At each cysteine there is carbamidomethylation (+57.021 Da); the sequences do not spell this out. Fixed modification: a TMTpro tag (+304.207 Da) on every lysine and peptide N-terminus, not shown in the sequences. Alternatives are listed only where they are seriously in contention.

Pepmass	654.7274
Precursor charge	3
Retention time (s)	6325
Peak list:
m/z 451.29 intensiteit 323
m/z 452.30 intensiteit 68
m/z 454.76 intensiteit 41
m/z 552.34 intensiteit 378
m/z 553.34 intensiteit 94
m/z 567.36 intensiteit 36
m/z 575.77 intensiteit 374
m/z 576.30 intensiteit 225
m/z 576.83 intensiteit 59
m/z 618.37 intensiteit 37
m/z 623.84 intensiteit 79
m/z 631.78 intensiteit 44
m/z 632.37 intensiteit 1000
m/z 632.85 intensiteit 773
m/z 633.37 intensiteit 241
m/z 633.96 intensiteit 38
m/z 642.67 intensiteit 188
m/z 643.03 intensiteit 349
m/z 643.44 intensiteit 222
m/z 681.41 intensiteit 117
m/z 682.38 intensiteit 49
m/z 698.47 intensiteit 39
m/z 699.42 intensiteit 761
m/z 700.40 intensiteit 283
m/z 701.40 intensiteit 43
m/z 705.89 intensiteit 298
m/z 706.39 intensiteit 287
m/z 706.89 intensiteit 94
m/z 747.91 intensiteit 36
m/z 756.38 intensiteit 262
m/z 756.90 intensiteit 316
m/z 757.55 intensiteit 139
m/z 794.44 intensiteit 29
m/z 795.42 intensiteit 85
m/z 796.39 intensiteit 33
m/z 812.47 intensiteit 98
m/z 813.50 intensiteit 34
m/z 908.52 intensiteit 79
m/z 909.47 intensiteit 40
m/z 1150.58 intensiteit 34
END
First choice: TFIEINQIFTK (prob. 99%)
Modifications: only the fixed ones | Calculated mass: 1961.1483 Da | Error: +6.1 ppm | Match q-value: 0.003
Peak labels:
| m/z | ion |
|---|---|
| 451.29 | y1 |
| 452.30 | y1 M+1 |
| 454.76 | b5^2+ |
| 552.34 | y2 |
| 575.77 | b7^2+ |
| 632.37 | b8^2+ |
| 681.41 | y3-H2O |
| 699.42 | y3 |
| 700.40 | y3 M+1 |
| 706.39 | b9^2+ |
| 756.90 | b10^2+ |
| 794.44 | y4-H2O |
| 795.42 | b4 |
| 796.39 | b4 M+1 |
| 812.47 | y4 |
| 813.50 | y4 M+1 |
| 908.52 | b5 |
| 909.47 | b5 M+1 |
| 1150.58 | b7 |

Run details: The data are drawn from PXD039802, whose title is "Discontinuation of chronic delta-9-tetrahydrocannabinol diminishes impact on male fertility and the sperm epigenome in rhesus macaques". The sample derives from Macaca mulatta. Cleaved with trypsin. Instrument = Orbitrap Fusion. The fragment scans are low resolution (about ±0.5 m/z).